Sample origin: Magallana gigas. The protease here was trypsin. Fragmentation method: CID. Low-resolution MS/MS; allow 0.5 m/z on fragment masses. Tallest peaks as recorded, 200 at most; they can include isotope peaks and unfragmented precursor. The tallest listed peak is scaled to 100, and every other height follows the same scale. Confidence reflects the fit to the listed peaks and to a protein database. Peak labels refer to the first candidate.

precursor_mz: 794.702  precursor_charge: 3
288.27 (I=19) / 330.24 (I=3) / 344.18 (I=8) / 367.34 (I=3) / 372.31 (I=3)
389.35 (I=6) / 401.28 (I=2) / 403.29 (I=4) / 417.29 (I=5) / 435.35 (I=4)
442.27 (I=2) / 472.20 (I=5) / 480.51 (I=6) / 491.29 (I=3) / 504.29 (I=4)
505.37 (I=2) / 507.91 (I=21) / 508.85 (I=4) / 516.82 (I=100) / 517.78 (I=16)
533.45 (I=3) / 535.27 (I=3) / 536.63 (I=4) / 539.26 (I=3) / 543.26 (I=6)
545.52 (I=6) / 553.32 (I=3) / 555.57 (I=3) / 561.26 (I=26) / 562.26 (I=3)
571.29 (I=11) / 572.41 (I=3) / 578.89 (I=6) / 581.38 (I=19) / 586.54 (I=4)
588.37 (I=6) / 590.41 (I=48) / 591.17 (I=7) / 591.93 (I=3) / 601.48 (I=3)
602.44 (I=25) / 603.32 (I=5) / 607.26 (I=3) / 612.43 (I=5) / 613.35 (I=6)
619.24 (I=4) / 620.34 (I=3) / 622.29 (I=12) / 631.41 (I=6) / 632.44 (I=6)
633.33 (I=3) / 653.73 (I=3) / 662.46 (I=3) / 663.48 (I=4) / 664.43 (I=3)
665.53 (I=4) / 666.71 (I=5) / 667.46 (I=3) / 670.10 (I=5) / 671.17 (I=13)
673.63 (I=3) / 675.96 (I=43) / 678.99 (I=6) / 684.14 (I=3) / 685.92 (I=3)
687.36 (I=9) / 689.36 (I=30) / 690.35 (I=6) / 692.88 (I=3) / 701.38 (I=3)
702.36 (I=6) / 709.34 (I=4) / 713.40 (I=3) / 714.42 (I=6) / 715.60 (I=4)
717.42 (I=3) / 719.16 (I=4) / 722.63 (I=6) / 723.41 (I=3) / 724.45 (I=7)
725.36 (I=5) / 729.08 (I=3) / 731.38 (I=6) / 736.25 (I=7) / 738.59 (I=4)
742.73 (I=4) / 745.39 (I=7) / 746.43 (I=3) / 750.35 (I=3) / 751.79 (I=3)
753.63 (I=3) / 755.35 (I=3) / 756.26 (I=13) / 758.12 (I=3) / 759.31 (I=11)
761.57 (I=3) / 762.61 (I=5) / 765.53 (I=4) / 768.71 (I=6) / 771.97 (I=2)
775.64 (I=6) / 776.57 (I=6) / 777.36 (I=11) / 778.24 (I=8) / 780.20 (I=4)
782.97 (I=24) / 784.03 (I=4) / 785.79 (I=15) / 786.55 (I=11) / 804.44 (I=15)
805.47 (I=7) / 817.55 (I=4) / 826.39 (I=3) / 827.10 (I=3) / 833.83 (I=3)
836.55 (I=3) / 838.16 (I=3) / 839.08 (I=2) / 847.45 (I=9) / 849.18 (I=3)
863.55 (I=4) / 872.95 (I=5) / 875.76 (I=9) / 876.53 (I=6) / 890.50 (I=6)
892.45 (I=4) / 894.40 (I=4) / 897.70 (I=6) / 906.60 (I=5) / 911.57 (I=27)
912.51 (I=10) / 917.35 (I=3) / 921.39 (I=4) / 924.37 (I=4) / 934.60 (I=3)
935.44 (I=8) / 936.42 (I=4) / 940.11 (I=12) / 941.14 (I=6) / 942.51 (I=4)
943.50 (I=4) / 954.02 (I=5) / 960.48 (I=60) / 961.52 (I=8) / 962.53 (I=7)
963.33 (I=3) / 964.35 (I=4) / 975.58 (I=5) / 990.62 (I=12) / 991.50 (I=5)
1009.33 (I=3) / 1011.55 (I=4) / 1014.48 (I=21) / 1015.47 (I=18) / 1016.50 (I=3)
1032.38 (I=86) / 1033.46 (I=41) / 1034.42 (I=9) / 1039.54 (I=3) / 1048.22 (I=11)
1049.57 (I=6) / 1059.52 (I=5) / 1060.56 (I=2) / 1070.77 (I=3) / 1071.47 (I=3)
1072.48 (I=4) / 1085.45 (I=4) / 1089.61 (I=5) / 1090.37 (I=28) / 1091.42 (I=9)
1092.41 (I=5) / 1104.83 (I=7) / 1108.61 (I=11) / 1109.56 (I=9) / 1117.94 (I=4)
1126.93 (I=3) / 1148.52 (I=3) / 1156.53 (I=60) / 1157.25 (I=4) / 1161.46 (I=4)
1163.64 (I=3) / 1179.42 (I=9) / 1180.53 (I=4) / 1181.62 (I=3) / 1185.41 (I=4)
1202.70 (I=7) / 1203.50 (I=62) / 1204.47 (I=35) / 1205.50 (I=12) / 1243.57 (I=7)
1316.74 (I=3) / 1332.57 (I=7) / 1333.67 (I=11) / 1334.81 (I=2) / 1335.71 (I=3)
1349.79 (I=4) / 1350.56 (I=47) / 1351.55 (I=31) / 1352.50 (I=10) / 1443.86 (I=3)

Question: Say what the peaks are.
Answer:
mz,ion
288.27,y2
504.29,y4
516.82,y10++
561.26,y5
562.26,y5 13C
571.29,b6
572.41,b6 13C
581.38,y11-H2O++
590.41,y11++
602.44,b11++
675.96,b12++
689.36,y7
690.35,y7 13C
731.38,b7
804.44,y8
805.47,y8 13C
847.45,b15++
875.76,b16++
911.57,b17++
935.44,y9
936.42,y9 13C
940.11,b18++
990.62,b19++
1014.48,y10-H2O
1032.38,y10
1033.46,y10 13C
1048.22,b20++
1090.37,b10
1091.42,b10 13C
1179.42,y11
1180.53,y11 13C
1203.50,b11
1204.47,b11 13C
1350.56,b12
1351.55,b12 13C

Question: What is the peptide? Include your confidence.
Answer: LGSEALC(cam)TEEIFPMDGAGTDLR
Match probability: 99%

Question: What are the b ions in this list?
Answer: b6, b7, b10, b11, b12, b15, b16, b17, b18, b19 and b20.

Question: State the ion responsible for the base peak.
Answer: The peak at m/z 516.82 comes from y10++, that is, the last 10 residues (PMDGAGTDLR), charge 2+.